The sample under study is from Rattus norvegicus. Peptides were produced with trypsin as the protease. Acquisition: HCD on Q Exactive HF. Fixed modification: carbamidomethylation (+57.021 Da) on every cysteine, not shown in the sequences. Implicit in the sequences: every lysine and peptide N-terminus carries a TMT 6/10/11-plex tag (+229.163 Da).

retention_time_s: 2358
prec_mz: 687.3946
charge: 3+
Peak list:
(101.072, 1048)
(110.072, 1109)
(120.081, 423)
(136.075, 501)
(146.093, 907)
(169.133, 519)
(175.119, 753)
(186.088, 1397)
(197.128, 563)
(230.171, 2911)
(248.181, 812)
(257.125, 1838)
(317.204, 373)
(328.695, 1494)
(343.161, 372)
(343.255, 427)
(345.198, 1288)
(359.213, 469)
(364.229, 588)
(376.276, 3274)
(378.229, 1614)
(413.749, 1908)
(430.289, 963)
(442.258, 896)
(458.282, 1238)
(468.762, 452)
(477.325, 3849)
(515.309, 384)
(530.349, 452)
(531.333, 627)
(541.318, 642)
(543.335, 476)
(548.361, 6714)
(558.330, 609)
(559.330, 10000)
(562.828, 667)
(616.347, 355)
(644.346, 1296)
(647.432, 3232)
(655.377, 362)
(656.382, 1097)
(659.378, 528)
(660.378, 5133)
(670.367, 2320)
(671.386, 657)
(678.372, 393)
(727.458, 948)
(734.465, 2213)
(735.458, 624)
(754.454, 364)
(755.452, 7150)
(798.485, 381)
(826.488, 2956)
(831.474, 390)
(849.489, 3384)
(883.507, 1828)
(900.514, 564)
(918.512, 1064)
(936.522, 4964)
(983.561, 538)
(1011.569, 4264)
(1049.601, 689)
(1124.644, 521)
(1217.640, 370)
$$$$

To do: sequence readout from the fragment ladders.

The precursor is at m/z 687.3946, its charge is 3+, and its neutral mass is 2059.162 Da.

The y series goes from the C-terminus, and its starting value is water plus a proton (19.018):
y1 376.276: +357.258 = K(+229.16)
y2 477.325: +101.049 = T
y3 548.361: +71.036 = A
y4 647.432: +99.071 = V
y5 734.465: +87.033 = S
y6 849.489: +115.024 = a mass that would fit D
y7 936.522: +87.033 = S
y8 1049.601: +113.079 = L/I
Final y -> MH+: 1010.57 = a gap of unknown composition

b ladder, read from the N-terminal end, beginning with a proton (1.007):
b1 317.204: +316.197 = S with the terminal +229.16
b2 430.289: +113.085 = L/I
b3 559.330: +129.041 = E
b4 656.382: +97.052 = P
b5 755.452: +99.070 = V
b6 826.488: +71.036 = A
b7 883.507: +57.019 = G
b8 1011.569: +128.062 = Q
b9 1124.644: +113.075 = L/I

The steps fix SLEPVAGQLS{115.024}SVATK, where a mass stands for residues that they leave open. Each L may be isoleucine.

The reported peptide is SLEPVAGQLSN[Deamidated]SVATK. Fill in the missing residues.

Gap 115.024 -> N[Deamidated] (115.027)
Its calculated mass is 2059.157 Da, and the precursor gives 2059.162.

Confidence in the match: firm, 99%
Fragment ions: y1+ = 376.276, y2+ = 477.325, y3+ = 548.361, y4+ = 647.432, y5+ = 734.465, y6+ = 849.489, y7+ = 936.522, y7++ = 468.762, y8+ = 1049.601, b1+ = 317.204, b2+ = 430.289, b3+ = 559.330, b4+ = 656.382, b5+ = 755.452, b6+ = 826.488, b7+ = 883.507, b8+ = 1011.569, b9+ = 1124.644, y3-H2O+ = 530.349, y6-H2O+ = 831.474, y7-H2O+ = 918.512, b3-H2O+ = 541.318, a3+ = 531.333, a5+ = 727.458, internal PV-CO = 169.133, internal GQ = 186.088, internal PV = 197.128, internal AGQ = 257.125, Imm-Q = 101.072, whole tag = 230.171